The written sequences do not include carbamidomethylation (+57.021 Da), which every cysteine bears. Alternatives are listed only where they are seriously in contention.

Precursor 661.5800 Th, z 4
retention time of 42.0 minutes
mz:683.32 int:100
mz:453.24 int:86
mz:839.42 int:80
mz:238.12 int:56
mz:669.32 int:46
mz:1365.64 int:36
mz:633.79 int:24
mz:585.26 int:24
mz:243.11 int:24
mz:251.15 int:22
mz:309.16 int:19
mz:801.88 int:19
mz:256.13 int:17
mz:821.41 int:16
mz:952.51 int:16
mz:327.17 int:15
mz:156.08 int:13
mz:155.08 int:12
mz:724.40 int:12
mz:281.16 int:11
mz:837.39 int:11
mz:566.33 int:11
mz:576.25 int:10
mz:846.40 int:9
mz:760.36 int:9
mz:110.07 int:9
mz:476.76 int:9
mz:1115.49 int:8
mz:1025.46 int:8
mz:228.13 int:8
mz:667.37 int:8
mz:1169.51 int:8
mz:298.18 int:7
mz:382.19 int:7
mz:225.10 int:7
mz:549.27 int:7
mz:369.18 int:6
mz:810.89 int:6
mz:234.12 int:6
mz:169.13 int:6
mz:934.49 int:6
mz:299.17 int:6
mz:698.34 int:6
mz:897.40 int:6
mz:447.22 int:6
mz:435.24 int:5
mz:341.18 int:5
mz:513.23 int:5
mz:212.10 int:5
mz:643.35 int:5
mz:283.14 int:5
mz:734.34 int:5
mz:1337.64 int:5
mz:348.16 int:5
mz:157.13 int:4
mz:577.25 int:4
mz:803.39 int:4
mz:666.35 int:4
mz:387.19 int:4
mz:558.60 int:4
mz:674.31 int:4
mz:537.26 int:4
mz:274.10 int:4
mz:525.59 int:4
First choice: LHMSQHYQSGPVPGTAIN(deam)GTLPLSH
Probability correct: 99%
Modified residues: deamidation on N18
Chemical formula: C116H179N33O36S
Mass error: -0.1 ppm
Explained intensity: 80%
Backbone bonds with an ion: 18 of 24
From protein: Transcription factor SOX-2 (SOX2, P48431)
Neutral mass: 2642.291 Da
Ions assigned: y1 (156.08); y2 (243.11); y4 (453.24); y5 (566.33); y6 (667.37); y7 (724.40); y8 (839.42); y9 (952.51); y9++ (476.76); b2 (251.15); b3 (382.19); b6 (734.34); b7 (897.40); b8 (1025.46); b8++ (513.23); b10 (1169.51); b10++ (585.26); b11++ (633.79); b12 (1365.64); b12++ (683.32); b14++ (760.36); b15++ (810.89); b16++ (846.40); y2-H2O (225.10); y4-H2O (435.24); y8-H2O (821.41); y9-H2O (934.49); b10-H2O++ (576.25); b12-H2O++ (674.31); b15-H2O++ (801.88); b16-H2O++ (837.39); a12 (1337.64); int GP (155.08); int PGT-H2O (238.12); int PGT (256.13); int N(deam)GT (274.10); int PLS (298.18); int PGTA (327.17); int SGPV (341.18); int IN(deam)GT (387.19); Imm-H (110.07)

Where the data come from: Derived from Homo sapiens. The spectra were recorded with HCD fragmentation.